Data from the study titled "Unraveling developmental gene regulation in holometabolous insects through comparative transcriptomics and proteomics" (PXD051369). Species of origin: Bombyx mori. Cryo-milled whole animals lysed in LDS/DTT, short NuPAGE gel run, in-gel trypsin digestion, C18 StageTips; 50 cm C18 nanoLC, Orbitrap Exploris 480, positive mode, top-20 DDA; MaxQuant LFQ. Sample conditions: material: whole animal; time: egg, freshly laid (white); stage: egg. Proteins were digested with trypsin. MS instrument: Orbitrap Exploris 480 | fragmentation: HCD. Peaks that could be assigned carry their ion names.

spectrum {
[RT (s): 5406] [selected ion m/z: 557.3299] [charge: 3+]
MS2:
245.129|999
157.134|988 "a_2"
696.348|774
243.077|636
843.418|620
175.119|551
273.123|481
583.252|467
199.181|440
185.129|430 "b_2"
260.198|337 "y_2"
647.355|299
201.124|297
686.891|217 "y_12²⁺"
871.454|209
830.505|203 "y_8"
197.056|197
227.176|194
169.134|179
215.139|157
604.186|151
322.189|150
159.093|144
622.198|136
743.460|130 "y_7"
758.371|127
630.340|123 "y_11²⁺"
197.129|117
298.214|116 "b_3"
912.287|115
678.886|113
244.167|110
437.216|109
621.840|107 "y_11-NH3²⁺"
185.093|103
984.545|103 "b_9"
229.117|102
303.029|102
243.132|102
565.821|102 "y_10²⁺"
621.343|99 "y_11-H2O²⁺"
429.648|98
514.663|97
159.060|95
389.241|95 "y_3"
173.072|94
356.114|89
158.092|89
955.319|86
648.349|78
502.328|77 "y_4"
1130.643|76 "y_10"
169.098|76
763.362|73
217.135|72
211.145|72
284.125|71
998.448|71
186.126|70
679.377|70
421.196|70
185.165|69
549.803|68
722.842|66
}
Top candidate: ALILEDK[+57.0215]SGAIIELK (prob. 0.65); ALILED[+57.0215]KSGAIIELK (prob. 0.05)
These differ only in where the modification sits.